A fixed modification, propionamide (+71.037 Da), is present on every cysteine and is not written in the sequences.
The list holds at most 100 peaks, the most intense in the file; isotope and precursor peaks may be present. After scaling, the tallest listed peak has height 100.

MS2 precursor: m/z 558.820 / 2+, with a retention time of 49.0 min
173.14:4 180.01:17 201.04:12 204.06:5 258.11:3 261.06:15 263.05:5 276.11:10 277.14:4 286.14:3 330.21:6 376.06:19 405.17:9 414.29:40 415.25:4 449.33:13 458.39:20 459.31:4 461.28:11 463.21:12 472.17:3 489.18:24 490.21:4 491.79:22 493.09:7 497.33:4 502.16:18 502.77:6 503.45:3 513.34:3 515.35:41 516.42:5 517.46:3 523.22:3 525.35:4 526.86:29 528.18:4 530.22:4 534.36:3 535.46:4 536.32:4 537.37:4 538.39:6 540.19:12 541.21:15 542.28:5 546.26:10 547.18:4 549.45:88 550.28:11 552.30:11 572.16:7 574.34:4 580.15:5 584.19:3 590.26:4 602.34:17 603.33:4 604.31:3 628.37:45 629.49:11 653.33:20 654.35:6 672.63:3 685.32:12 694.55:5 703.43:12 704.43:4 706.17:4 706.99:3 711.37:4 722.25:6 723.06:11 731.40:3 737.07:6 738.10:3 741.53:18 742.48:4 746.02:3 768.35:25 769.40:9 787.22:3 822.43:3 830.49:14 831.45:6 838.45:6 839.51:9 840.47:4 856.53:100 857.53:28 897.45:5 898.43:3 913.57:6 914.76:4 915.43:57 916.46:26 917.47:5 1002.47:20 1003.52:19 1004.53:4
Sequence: IM[Oxidation]DLLTPIGK
Probability correct: 99%
Molecular formula: C50H89N11O15S
Matched intensity: 49%
Bond coverage: 7 of 9
Measured neutral mass: 1115.625 Da
Order not shown by the fragments: P7-I8, G9-K10
Matched peaks: y2 = 204.06, y4 = 414.29, y5 = 515.35, y6 = 628.37, y7 = 741.53, y8 = 856.53, y9 = 1003.52, b2 = 261.06, b3 = 376.06, b4 = 489.18, b5 = 602.34, b6 = 703.43, b8 = 913.57, y5-H2O = 497.33, y8-H2O = 838.45, y8-NH3 = 839.51, b6-H2O = 685.32, a4 = 461.28, a5 = 574.34, parent-H2O^2 = 549.45, y4 iso1 = 415.25, b4 iso1 = 490.21, y5 iso1 = 516.42, b5 iso1 = 603.33, y6 iso1 = 629.49, b6 iso1 = 704.43, y7 iso1 = 742.48, y8-NH3 iso1 = 840.47, y8 iso1 = 857.53, b8 iso1 = 914.76, y9 iso1 = 1004.53

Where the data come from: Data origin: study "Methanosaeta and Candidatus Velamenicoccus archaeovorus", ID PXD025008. Proteins were cut into peptides with trypsin. The mass spectrometer used was LTQ Orbitrap Velos, with CID as the fragmentation method. Expect fragment mass errors of up to 0.5 m/z.